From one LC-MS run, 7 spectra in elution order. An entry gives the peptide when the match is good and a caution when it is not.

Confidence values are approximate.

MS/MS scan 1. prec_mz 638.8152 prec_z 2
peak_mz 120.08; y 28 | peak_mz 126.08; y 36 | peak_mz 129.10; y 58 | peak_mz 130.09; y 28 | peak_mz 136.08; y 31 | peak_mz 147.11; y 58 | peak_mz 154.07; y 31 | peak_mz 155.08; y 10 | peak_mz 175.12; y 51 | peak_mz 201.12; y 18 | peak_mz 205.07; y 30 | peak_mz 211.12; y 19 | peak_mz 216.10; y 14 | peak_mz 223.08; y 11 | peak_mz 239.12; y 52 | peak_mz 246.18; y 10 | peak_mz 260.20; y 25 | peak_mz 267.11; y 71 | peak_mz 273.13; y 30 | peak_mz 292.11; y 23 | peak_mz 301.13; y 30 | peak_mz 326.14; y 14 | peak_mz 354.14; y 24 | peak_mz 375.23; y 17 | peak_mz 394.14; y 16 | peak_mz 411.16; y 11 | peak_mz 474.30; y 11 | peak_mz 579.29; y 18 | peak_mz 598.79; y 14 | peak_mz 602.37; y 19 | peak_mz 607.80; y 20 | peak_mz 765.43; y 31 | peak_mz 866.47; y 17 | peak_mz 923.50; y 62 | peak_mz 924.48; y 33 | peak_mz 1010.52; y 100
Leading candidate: (fo)-THSGTYQVTVR
P(correct): 90%
Peaks accounted for:
- y9, 1010.52
- b2, 267.11
- y8, 923.50
- a2, 239.12
- y1, 175.12
- imm(Y), 136.08
- y6, 765.43
- b3, 354.14
- y5, 602.37
- internal VT, 201.12
- y7, 866.47
- y3, 375.23
- a3, 326.14
- y4, 474.30
- b4, 411.16

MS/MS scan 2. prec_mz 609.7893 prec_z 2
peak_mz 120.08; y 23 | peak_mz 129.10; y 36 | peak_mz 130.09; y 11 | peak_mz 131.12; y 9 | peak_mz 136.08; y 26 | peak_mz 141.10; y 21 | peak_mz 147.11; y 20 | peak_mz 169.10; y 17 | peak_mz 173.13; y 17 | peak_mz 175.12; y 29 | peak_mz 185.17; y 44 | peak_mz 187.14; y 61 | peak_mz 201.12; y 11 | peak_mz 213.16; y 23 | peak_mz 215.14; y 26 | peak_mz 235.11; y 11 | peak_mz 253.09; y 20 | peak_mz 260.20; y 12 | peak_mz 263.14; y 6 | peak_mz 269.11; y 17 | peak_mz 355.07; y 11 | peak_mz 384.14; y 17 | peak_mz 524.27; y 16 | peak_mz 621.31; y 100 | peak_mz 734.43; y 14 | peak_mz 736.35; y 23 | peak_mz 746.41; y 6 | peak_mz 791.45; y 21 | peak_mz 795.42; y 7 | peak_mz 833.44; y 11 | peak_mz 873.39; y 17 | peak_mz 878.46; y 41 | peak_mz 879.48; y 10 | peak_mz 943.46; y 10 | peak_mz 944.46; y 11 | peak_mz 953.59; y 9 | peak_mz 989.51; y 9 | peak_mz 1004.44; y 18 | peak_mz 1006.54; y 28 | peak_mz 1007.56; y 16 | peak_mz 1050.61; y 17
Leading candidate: TIMHDPFAMR
P(correct): 99%
Peaks accounted for:
- y5, 621.31
- a2, 187.14
- y1, 175.12
- b2, 215.14
- imm(F), 120.08
- y6, 736.35
- y8, 1004.44
- y7, 873.39
- y4, 524.27

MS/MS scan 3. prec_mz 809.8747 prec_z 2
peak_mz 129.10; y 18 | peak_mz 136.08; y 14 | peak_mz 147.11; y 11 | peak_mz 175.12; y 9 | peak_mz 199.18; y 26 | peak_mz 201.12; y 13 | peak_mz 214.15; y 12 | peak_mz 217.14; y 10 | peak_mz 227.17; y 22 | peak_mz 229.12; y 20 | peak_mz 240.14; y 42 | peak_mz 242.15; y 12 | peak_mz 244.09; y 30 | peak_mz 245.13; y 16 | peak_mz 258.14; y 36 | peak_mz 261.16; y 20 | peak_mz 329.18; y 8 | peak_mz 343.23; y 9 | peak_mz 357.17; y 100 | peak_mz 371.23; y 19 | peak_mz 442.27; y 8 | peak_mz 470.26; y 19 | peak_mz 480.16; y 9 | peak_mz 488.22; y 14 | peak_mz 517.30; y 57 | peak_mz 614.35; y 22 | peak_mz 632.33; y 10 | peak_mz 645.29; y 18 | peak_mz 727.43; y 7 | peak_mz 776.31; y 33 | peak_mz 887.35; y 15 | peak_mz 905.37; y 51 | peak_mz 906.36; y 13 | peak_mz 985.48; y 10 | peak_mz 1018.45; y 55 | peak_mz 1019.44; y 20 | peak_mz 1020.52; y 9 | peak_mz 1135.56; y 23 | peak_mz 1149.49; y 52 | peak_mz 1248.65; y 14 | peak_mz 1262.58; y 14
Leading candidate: IDQLMIEMD(-h2o)GTENK
P(correct): 75%
Runners-up: IDQLMIEMDGT(-h2o)ENK, 5%; something else, 20%
Same sequence; the site is what is uncertain.
Peaks accounted for for the first candidate:
- b3, 357.17
- y9, 1018.45
- y10, 1149.49
- y8, 905.37
- y7, 776.31
- internal DQ, 244.09
- b2, 229.12
- y2, 261.16
- b4, 470.26
- y1-H2O, 129.10
- y6, 645.29
- internal LM, 245.13
- y8-H2O, 887.35
- y11, 1262.58
- a2, 201.12
- internal QL, 242.15
- internal QL-CO, 214.15
- y1, 147.11
- internal LM-CO, 217.14
- a3, 329.18

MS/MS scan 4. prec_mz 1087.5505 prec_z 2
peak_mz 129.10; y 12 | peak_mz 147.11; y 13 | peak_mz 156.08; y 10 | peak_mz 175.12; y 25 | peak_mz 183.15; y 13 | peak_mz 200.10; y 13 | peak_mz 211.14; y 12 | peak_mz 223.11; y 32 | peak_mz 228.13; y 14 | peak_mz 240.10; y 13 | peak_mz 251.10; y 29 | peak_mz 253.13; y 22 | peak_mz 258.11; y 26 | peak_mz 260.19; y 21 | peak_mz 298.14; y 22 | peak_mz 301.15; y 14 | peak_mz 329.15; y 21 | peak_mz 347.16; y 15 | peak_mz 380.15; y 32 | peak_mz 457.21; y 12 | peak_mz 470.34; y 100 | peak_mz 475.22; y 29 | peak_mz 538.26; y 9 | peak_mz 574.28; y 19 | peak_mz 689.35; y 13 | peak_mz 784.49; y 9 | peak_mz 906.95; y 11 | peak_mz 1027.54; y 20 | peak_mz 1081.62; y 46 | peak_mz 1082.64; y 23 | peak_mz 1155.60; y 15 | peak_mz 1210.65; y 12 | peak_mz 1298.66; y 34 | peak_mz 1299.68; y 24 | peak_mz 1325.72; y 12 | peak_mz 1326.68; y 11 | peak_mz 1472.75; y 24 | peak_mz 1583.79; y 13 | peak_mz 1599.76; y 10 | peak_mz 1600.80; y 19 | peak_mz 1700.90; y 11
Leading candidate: SSTAQVQFDEPEATGGVPILK
P(correct): 99%
Peaks accounted for:
- y4, 470.34
- y11, 1081.62
- b5, 475.22
- b3-H2O, 258.11
- y14, 1472.75
- internal PEA, 298.14
- b4-H2O, 329.15
- y2, 260.19
- y15, 1600.80
- b6, 574.28
- b4, 347.16
- internal QV, 228.13
- y1, 147.11
- internal AQ, 200.10
- internal PI-CO, 183.15
- y15-NH3, 1583.79
- b5-H2O, 457.21
- y13, 1325.72
- y1-H2O, 129.10
- internal PI, 211.14
- y12, 1210.65
- y8, 784.49

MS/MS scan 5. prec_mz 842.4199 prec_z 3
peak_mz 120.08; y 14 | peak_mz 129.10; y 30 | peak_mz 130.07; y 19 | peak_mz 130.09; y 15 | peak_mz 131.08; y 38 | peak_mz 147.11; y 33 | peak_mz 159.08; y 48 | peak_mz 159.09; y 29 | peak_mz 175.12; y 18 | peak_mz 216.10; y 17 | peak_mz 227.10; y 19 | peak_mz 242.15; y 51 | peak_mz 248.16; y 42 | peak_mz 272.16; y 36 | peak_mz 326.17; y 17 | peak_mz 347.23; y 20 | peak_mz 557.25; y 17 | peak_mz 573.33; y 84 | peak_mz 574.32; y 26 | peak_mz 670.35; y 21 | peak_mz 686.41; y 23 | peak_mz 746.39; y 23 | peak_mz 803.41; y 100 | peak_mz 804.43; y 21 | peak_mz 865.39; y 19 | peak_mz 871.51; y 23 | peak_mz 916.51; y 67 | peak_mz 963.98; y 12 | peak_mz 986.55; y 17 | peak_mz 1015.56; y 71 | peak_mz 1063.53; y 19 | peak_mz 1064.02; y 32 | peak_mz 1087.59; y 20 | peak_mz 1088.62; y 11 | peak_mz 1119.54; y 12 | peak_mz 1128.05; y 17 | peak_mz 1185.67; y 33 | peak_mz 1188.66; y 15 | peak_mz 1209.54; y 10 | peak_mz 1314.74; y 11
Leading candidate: SALQSINEWASQTTDGKLPEVTK + a sodium ion in place of a proton (+21.982 Da) (site open)
P(correct): 90%
Peaks accounted for:
- y5, 573.33
- internal LQ, 242.15
- b2, 159.08
- y2, 248.16
- a2, 131.08
- b3, 272.16
- y1, 147.11
- y1-H2O, 129.10
- imm(W), 159.09
- y6, 686.41
- y8, 871.51
- y3, 347.23
- y10, 1087.59
- b8, 865.39
- y19^2, 1063.53
- internal PE, 227.10
- internal QS, 216.10
- y9, 986.55
- internal PEV, 326.17
- y1-NH3, 130.09
- y11, 1188.66
- b11, 1209.54

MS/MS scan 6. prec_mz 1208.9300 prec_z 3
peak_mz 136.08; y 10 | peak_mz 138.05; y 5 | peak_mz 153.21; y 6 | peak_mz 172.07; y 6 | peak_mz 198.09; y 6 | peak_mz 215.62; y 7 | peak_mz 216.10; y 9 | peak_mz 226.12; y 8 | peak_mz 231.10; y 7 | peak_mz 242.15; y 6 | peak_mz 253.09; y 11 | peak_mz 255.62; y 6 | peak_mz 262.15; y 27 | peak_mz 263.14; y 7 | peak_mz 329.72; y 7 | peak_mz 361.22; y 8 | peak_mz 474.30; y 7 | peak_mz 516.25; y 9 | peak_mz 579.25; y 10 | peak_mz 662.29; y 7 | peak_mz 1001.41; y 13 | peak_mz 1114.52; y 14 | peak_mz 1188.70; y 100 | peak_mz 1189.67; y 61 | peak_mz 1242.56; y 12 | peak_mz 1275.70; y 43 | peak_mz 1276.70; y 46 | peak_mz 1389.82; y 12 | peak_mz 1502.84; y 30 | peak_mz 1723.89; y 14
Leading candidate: DHSGSISSTELQQALSQMGYNLSPQ(deam)FTQLLVSR isolated at M+1
P(correct): 40%
Runners-up: DHSGSISSTELQQALSQMGYNLSPQFTQ(deam)LLVSR isolated at M+1, 35%; DHSGSISSTELQQALSQMGYNLSPQFTQLLVSR isolated at M+2, 15%; something else, 10%
The 1 Da shift has two readings: isotope or deamidation.
Peaks accounted for for the first candidate:
- y10, 1189.67
- y11, 1276.70
- y2, 262.15
- b11, 1114.52
- y15, 1723.89
- b10, 1001.41
- b12, 1242.56
- b2, 253.09
- imm(Y), 136.08
- b6-H2O, 579.25
- internal SQ, 216.10
- y3, 361.22
- internal TE, 231.10
- y4, 474.30
- internal LQ, 242.15
- internal SQ-H2O, 198.09

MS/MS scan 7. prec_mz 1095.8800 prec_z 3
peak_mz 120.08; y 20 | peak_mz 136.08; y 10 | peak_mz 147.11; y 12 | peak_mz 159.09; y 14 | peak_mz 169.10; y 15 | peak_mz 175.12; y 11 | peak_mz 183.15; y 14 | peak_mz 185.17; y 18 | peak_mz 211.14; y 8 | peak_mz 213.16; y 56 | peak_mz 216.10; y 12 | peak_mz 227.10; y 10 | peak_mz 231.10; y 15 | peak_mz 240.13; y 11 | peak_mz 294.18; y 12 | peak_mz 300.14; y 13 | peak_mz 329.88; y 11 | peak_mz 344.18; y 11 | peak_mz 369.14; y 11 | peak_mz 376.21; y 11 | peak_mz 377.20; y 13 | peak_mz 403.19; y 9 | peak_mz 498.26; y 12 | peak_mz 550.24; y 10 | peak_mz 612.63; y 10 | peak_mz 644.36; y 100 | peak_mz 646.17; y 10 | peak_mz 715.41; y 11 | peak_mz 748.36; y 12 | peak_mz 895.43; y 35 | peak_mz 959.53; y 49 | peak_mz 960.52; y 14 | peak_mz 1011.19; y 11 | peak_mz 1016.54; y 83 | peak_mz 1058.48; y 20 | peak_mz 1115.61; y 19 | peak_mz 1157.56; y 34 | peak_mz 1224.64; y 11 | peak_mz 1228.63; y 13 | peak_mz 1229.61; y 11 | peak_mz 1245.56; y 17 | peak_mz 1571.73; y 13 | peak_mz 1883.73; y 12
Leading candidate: DALEHTVEYVAQNTPAMWLVGPFAPGITEK isolated at M+1
P(correct): 90%
Peaks accounted for:
- y6, 644.36
- y10, 1016.54
- internal LV, 213.16
- y9, 959.53
- b8, 895.43
- b10, 1157.56
- b9, 1058.48
- imm(F), 120.08
- y11, 1115.61
- internal LV-CO, 185.17
- internal TE, 231.10
- internal PA, 169.10
- imm(W), 159.09
- y3, 377.20
- internal PAM, 300.14
- b14, 1571.73
- b7-H2O, 748.36
- internal PGITE, 498.26
- internal NT, 216.10
- y1, 147.11
- y7, 715.41
- internal ITE, 344.18
- imm(Y), 136.08

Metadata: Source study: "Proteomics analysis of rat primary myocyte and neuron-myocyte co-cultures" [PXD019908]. The biological source of the sample is Rattus norvegicus. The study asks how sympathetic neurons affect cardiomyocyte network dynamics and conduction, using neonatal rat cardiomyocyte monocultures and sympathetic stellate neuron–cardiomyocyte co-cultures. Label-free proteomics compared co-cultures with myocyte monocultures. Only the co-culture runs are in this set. The sample: material: neonatal cardiomyocyte and sympathetic neuron co-culture cells; treatment: co-culture with sympathetic stellate neurons. The proteins underwent trypsin digestion. Instrument of acquisition: Q Exactive.